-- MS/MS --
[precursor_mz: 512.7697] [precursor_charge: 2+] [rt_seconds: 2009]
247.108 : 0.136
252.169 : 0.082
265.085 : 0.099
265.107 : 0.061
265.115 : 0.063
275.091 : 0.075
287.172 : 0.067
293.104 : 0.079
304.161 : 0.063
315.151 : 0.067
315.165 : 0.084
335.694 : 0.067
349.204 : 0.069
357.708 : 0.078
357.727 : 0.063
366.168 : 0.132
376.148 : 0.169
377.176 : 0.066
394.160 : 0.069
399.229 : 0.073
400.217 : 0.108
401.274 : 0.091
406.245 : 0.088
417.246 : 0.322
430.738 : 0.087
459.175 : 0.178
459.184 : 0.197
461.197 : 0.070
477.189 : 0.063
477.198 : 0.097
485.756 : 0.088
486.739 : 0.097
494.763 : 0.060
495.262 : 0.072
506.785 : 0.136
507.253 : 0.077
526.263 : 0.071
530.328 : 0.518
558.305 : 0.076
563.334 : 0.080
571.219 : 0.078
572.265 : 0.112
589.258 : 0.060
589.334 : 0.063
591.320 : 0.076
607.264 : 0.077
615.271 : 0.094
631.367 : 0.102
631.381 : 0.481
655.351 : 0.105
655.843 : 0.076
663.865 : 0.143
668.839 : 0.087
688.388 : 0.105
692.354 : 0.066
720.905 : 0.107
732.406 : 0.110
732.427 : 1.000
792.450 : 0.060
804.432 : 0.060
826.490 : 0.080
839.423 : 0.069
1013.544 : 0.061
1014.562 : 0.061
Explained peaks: 304.161 is y2 +ER, 417.246 is y3 +L, 530.328 is y4 +I, 631.381 is y5 +T, 732.427 is y6 +T, 394.160 is b3 +EYT, 399.229 is y3-H2O, 400.217 is y3-NH3, 357.708 is y6-H2O²⁺, 376.148 is b3-H2O, 477.198 is b4-H2O, 265.115 is a2, 366.168 is a3
Best match: EYTTILER [firm]
PTMs: none
Chemical formula: C45H73N11O16
Calculated monoisotopic mass: 1023.5237 Da
Mass error: +1.1 ppm
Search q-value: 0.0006
Protein's organism: Candidatus Lokiarchaeum
Neutral mass: 1023.525 Da

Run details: Sample organism: Candidatus Lokiarchaeum ossiferum. Sample details: material: formaldehyde-crosslinked cell lysate; treatment: anti-Lokiactin antibody pull-down; extract: immunoprecipitation, on-bead digest. Digestion enzyme: trypsin. Recorded on timsTOF HT.